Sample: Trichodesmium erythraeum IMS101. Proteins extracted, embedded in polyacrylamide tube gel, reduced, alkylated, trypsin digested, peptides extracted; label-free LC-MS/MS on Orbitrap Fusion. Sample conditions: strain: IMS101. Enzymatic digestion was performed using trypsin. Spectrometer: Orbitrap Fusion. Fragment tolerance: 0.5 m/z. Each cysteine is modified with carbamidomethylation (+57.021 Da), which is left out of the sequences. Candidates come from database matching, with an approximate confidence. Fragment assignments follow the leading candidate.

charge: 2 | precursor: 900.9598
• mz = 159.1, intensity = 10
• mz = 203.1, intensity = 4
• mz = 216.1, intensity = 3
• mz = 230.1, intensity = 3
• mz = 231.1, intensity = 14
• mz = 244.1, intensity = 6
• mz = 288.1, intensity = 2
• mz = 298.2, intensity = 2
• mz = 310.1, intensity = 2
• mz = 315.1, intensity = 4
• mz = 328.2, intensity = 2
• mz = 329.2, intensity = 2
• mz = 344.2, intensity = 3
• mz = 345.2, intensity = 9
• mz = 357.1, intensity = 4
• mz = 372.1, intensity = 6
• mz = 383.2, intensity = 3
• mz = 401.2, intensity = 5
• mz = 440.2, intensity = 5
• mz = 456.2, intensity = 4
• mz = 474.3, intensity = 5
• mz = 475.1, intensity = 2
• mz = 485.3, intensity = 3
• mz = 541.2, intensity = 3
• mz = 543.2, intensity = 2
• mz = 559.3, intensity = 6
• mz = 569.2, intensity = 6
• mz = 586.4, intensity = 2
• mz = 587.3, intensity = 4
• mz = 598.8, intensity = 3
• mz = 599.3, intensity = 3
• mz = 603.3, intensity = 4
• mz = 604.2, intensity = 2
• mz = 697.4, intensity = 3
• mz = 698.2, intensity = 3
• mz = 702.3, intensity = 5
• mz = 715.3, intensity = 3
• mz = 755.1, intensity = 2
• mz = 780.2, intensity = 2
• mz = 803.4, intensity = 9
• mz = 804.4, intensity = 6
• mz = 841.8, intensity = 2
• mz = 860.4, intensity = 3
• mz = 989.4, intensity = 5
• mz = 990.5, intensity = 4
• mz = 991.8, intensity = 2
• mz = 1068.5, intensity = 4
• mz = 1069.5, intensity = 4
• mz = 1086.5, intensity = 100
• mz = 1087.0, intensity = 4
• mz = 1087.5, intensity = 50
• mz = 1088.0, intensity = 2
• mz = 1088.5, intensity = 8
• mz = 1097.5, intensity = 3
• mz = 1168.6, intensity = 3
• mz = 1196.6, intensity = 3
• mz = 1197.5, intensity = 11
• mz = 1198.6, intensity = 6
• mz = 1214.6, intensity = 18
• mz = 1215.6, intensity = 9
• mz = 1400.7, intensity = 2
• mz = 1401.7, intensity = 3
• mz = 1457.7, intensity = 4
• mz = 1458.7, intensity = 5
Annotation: 159.1 is imm. W, 203.1 is a2, 231.1 is b2, 288.1 is y2, 328.2 is y3-NH3, 344.2 is b3, 345.2 is y3, 383.2 is b4-H2O, 401.2 is b4, 456.2 is y4-H2O, 474.3 is y4, 559.3 is a5, 569.2 is b5-H2O, 586.4 is y5-NH3, 587.3 is b5, 603.3 is y5, 697.4 is b6-H2O, 698.2 is b6-NH3, 702.3 is y6, 715.3 is b6, 803.4 is y7, 804.4 is y7 isotope, 989.4 is y9, 990.5 is y9 isotope, 1068.5 is y10-H2O, 1069.5 is y10-NH3, 1086.5 is y10, 1196.6 is y11-H2O, 1197.5 is y11-NH3, 1198.6 is b11, 1214.6 is y11, 1215.6 is y11 isotope, 1400.7 is y12, 1401.7 is y12 isotope, 1457.7 is y13, 1458.7 is y13 isotope
Putative IDs:
1) TELGWQPSVTVEEGLR	0.99
Modified residues: none
Calculated monoisotopic mass: 1799.9054 Da
Mass error: -0.2 ppm
Explained intensity: 68%
Bond coverage: 12 of 15
Source protein: dTDP-glucose 4,6-dehydratase (Tery_0957, Q117H8)
Residues: 310-325
Organism: Trichodesmium erythraeum
Residues whose order the peaks leave open: T1-E2, S8-V9, L15-R16